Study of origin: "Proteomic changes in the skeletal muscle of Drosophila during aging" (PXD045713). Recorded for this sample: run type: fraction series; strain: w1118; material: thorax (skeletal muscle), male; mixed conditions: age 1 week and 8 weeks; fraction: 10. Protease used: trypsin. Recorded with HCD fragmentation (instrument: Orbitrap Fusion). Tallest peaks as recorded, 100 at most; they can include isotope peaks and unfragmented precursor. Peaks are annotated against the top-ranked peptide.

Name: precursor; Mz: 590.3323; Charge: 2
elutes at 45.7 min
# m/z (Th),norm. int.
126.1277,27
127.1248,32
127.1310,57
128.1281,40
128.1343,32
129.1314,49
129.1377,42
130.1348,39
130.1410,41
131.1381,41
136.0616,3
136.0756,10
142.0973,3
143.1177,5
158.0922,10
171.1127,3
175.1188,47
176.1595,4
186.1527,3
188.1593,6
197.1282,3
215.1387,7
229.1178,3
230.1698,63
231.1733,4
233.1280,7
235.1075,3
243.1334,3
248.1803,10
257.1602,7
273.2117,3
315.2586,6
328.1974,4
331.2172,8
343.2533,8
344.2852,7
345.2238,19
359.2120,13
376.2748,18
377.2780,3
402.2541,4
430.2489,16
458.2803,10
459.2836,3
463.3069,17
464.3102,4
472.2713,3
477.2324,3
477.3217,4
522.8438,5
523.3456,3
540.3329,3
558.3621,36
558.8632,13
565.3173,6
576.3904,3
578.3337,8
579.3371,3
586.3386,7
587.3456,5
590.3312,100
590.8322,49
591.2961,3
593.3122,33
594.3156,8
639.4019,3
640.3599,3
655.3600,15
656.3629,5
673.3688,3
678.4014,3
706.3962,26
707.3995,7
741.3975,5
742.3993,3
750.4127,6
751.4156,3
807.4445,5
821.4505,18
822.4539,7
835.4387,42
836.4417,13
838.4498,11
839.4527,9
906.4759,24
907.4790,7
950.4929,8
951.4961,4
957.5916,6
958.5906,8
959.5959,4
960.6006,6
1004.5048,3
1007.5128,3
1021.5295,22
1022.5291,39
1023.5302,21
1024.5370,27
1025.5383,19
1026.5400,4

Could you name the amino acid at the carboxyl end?
Arginine [R].

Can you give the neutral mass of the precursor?
1178.650 Da, found by subtracting 1.00728 from the m/z and multiplying the difference by 2.

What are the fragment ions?
- 175.12: y1 +R
- 345.22: y3 +AV
- 750.41: y6 +YLE
- 821.45: y7 +A
- 359.21: b1 +[TMT6plex]-E
- 430.25: b2 +A
- 593.31: b3 +Y
- 706.40: b4 +L
- 835.44: b5 +E
- 906.48: b6 +A
- 158.09: y1-NH3
- 257.16: y2-NH3
- 328.20: y3-NH3
- 331.22: a1
- 402.25: a2
- 565.32: a3
- 678.40: a4
- 807.44: a5
- 590.33: precursor++
- 477.23: AYLE internal
- 136.08: imm. Y
- 230.17: intact tag
- 126.13: reporter
- 127.12: reporter
- 127.13: reporter
- 128.13: reporter
- 128.13: reporter
- 129.13: reporter
- 129.14: reporter
- 130.13: reporter
- 130.14: reporter
- 131.14: reporter
- 231.17: intact tag isotope
- 590.83: precursor++ isotope
- 594.32: b3 isotope
- 707.40: b4 isotope
- 751.42: y6 isotope
- 822.45: y7 isotope
- 836.44: b5 isotope
- 907.48: b6 isotope

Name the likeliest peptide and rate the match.
[TMT6plex]-EAYLEAVR
Reliability: 99%